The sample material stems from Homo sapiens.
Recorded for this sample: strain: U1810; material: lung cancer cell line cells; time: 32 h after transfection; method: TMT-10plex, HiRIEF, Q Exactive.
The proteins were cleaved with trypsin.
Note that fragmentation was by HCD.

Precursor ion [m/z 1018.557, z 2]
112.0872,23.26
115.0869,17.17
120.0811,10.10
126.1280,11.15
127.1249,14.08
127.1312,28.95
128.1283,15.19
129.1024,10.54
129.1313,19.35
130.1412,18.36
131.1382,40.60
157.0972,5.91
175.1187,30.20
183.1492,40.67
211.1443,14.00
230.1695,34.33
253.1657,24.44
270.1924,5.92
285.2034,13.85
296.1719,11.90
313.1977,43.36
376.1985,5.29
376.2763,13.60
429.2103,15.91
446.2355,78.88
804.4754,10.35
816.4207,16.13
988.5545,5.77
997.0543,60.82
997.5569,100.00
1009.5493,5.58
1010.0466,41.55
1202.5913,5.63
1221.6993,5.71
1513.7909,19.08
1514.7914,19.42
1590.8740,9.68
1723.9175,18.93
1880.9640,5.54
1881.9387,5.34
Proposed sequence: [Carbamyl]-LRPIPITASVEIQEPSSR
Confidence in the match: highly likely
Monoisotopic mass: 2035.1062 Da | Cleavages seen: 7 of 17 | Organism: Homo sapiens | Measured neutral mass: 2035.099 Da | Order not fixed by the main ion series: P3-I4, P5-T7, A8-E11, I12-E14, P15-S17
Peak annotations: 112.0872 -> immonium R-NH3 | 129.1024 -> a1 | 157.0972 -> b1 | 175.1187 -> y1 | 285.2034 -> a2 | 296.1719 -> b2-NH3 | 313.1977 -> b2 | 429.2103 -> y4-NH3 | 446.2355 -> y4 | 816.4207 -> y7 | 1009.5493 -> precursor-H2O++ | 1010.0466 -> precursor-NH3++ | 1202.5913 -> y11 | 1513.7909 -> y14 | 1514.7914 -> y14 iso1 | 1590.8740 -> b14 | 1723.9175 -> y16